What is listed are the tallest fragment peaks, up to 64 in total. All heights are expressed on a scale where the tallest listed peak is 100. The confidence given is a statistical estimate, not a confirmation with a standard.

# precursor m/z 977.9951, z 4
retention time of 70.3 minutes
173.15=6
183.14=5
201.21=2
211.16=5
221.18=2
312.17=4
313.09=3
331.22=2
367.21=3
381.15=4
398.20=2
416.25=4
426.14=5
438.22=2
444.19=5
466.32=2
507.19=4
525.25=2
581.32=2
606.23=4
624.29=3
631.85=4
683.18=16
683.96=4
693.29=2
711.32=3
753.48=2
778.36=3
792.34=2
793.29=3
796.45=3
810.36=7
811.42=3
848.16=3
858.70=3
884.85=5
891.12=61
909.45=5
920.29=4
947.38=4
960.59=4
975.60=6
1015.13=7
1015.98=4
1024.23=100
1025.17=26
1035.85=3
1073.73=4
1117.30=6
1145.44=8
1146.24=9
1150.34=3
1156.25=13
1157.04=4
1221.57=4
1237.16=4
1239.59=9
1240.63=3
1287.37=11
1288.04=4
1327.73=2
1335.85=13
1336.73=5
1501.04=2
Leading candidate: SLDGAPIGVVDQSPPGEGSVPGPGVISYTTIQDGRRDSK (prob. 0.90)
Modifications: none
Monoisotopic mass: 3907.9552 Da
Matched intensity: 63%
Cleavages seen: 11 of 38
Protein: Band 4.1-like protein 2 (Epb41l2, O70318)
Position in protein: 543-581
Residues whose order the peaks leave open: S1-L2, D3-A5, P6-G8, D11-S13, P15-G18, G22-K39
Ions assigned:
  975.60 y18^2
  1024.23 y19^2
  683.18 y19^3
  1073.73 y20^2
  1117.30 y21^2
  1287.37 y25^2
  1335.85 y26^2
  891.12 y26^3
  1156.25 y34^3
  201.21 b2
  444.19 b5
  711.32 b8
  810.36 b9
  909.45 b10
  1239.59 b13
  183.14 b2-H2O
  426.14 b5-H2O
  693.29 b8-H2O
  792.34 b9-H2O
  1221.57 b13-H2O
  173.15 a2
  811.42 b9 13C
  1240.63 b13 13C

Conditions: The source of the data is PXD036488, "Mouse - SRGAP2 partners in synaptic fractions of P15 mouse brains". Sample species: Mus musculus. Sample details: strain: Swiss; material: brain synaptic membrane fraction; time: postnatal day 15; extract: co-immunoprecipitation, on-bead tryptic digest. Digestion enzyme: trypsin. For these measurements the instrument was Orbitrap Fusion and fragmentation was done by HCD. Fragment m/z values are accurate only to about 0.5.